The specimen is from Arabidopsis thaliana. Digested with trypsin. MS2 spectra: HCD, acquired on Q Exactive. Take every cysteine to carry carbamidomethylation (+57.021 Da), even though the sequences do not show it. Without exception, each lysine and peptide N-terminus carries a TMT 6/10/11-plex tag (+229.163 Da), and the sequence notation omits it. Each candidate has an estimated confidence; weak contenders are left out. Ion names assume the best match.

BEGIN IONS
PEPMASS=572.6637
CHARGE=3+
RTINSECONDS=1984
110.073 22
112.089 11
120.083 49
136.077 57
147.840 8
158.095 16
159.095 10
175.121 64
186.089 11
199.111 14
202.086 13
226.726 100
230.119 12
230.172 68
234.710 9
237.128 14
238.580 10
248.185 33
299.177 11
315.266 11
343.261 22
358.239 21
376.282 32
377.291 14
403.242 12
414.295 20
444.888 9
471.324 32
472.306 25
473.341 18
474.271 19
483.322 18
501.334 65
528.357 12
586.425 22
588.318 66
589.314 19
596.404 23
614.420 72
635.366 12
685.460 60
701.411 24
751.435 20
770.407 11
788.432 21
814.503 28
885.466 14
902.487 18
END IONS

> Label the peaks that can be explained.
112.089 is immonium R-NH3 | 158.095 is y1-NH3 | 175.121 is y1 | 186.089 is internal NA | 202.086 is internal NS | 230.172 is cleaved tag | 299.177 is internal LNA | 315.266 is a1 | 343.261 is b1 | 403.242 is y3 | 414.295 is b2 | 473.341 is a3 | 474.271 is y4 | 483.322 is b3-H2O | 501.334 is b3 | 586.425 is a4 | 588.318 is y5 | 589.314 is y5 isotope | 596.404 is b4-H2O | 614.420 is b4 | 685.460 is b5 | 701.411 is y6 | 770.407 is y7-H2O | 788.432 is y7 | 814.503 is b6 | 885.466 is y8-NH3 | 902.487 is y8

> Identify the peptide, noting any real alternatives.
LASLAENSLNAVER (prob. 0.99)

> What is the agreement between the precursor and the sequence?
Calculation gives m/z 572.6545, hence an error of +16.1 ppm.

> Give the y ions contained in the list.
y1, y3, y4, y5, y6, y7 and y8.